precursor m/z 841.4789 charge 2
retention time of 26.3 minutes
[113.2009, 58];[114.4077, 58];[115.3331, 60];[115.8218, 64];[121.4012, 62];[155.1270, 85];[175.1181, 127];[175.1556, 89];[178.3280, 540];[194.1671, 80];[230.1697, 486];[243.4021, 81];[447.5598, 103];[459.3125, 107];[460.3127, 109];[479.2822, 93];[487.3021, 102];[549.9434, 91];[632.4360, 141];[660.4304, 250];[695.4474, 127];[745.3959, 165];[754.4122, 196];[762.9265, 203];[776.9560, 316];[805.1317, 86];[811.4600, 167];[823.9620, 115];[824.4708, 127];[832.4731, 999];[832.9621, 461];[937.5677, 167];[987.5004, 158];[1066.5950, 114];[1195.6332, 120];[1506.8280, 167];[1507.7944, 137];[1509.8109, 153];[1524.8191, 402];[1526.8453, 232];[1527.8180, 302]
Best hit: EK[TMT6plex]EEIEK[TMT6plex]YR
Match probability: 99%
Elemental formula: C69[13C]8H126N16[15N]2O23; Protein match: Pre-mRNA-processing factor 6 (PRPF6, O94906); Protein's organism: Homo sapiens; Precursor neutral mass: 1680.943 Da
Peak assignments:
  175.1181 y1
  695.4474 y3
  824.4708 y4
  937.5677 y5
  1066.5950 y6
  1195.6332 y7
  776.9560 y8 2+
  487.3021 b2
  745.3959 b4
  987.5004 b6
  1507.7944 b8
  754.4122 b8 2+
  459.3125 a2
  832.4731 p-H2O 2+
  832.9621 p-NH3 2+
  230.1697 whole tag

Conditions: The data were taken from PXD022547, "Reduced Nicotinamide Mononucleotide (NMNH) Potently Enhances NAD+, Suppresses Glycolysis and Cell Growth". Species: Homo sapiens. Sample details: material: cultured cells. The protease used was trypsin. Fragmentation was carried out by HCD, with Orbitrap Fusion Lumos as the instrument.